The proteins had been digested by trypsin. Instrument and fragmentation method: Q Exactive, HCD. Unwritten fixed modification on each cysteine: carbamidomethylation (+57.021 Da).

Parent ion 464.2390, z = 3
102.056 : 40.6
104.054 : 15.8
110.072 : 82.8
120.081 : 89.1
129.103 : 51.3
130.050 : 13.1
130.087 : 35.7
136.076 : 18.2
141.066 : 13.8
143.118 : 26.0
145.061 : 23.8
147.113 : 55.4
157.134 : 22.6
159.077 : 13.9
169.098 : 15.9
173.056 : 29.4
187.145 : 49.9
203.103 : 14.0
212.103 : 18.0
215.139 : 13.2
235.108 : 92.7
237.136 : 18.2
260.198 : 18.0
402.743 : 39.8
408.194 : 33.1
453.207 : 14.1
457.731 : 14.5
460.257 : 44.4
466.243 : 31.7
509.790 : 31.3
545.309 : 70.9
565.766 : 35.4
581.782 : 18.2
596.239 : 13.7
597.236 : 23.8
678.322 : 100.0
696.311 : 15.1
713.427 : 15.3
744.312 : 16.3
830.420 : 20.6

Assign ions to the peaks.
{"imm E": 102.056, "imm M": 104.054, "y1-18": 129.103, "y1-17": 130.087, "a2": 145.061, "y1": 147.113, "b2": 173.056, "y2": 260.198, "y7^2": 402.743, "y8^2": 460.257, "y9^2": 509.790, "y10^2": 545.309}

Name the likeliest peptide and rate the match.
DGEAVDGRSLMIK - 0.99

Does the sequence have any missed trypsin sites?
missed=1; after R8.

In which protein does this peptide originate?
Ras GTPase-activating-like protein IQGAP2 (Iqgap2, Q3UQ44), residues 1290 to 1302.

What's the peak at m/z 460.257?
The peak at m/z 460.257 is assigned to y8^2, which represents the last 8 residues (DGRSLMIK), charge 2+.

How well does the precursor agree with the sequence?
m/z calculated: 464.2380. Resulting error: +2.1 ppm.